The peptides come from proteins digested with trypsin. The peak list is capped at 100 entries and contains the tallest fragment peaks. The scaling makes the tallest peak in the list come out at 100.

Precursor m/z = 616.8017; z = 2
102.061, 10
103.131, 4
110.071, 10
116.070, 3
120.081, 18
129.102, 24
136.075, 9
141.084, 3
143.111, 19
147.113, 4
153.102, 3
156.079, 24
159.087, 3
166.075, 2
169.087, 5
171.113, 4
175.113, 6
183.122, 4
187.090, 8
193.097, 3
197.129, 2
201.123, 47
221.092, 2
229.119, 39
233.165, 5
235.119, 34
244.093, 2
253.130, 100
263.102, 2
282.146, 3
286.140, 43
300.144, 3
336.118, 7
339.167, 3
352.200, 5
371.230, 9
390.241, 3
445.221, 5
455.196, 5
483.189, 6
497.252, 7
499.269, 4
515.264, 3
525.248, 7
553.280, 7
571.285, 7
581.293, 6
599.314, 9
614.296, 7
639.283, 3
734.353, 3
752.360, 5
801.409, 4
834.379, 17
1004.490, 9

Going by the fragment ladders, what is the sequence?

The 2+ precursor ion, m/z 616.8017, has neutral mass 1231.589 Da.

For the y series, read from the C-terminus and start from water plus a proton (19.018):
y1 156.079: +137.061 = H
y2 253.130: +97.051 = P
y3 352.200: +99.070 = V
y4 499.269: +147.069 = F
y5 614.296: +115.027 = D
y7 834.379: +220.083 = possibly G + Y
y9 1004.490: +170.111 = possibly A + V, or G + L/I
The whole peptide (MH+) lies 228.11 above the last y ion, matching possibly D + L/I, or E + V, or M + P

Series: b; read from: N-terminus; start: a proton (1.007):
b2 229.119: +228.112 = possibly D + L/I, or E + V, or M + P
b3 286.140: +57.021 = G

Between the cleavages of b 286.140 and y 834.379, by the precursor mass: 113.08 = L/I

Partial sequence: [gap 228.112]GL[gap 220.083]DFVPH. Any L could be I.

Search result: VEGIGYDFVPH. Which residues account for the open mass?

228.112 Da is VE, whose residues add up to 228.111.
220.083 Da is GY, whose residues add up to 220.085.
Its calculated mass is 1231.587 Da, and the precursor gives 1231.589.

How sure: high, 99%
Assigned peaks: 110.071 H immonium, 120.081 F immonium, 136.075 Y immonium, 156.079 y1, 171.113 GI internal, 193.097 GY-CO internal, 197.129 VP internal, 201.123 a2, 221.092 GY internal, 229.119 b2, 235.119 y2-H2O, 253.130 y2, 263.102 DF internal, 286.140 b3, 336.118 GYD internal, 352.200 y3, 483.189 GYDF internal, 499.269 y4, 614.296 y5, 834.379 y7, 1004.490 y9